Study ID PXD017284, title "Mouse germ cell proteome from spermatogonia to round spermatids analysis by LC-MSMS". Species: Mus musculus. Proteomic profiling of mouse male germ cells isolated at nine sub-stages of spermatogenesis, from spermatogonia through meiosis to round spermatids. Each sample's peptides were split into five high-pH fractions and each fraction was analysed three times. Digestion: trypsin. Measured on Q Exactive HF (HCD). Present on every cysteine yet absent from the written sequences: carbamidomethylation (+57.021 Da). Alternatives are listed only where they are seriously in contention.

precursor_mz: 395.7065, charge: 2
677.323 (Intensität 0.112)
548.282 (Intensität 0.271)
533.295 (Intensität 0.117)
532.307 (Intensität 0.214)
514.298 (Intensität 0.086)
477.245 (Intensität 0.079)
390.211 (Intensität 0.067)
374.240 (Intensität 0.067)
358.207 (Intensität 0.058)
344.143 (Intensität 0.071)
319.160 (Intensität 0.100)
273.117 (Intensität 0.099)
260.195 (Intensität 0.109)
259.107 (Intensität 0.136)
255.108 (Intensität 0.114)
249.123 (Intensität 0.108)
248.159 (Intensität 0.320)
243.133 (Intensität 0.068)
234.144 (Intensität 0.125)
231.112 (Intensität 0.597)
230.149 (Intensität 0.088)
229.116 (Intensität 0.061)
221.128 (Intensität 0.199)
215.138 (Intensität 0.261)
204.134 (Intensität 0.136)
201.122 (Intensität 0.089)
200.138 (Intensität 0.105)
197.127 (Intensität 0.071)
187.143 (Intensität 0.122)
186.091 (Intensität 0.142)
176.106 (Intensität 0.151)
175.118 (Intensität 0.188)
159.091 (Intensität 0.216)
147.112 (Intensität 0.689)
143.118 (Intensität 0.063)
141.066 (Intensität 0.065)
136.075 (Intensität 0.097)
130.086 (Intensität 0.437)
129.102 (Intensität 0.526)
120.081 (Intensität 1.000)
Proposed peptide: LEASGWK
Confidence in the match: high
Protein's organism: Mus musculus; Observed mass: 789.398 Da
Peak annotations: y1+ at 147.112, y1-H2O+ at 129.102, y1-NH3+ at 130.086, y5+ at 548.282, a2+ at 215.138, W immonium at 159.091, y6+ at 677.323, y4+ at 477.245, b2+ at 243.133, y3+ at 390.211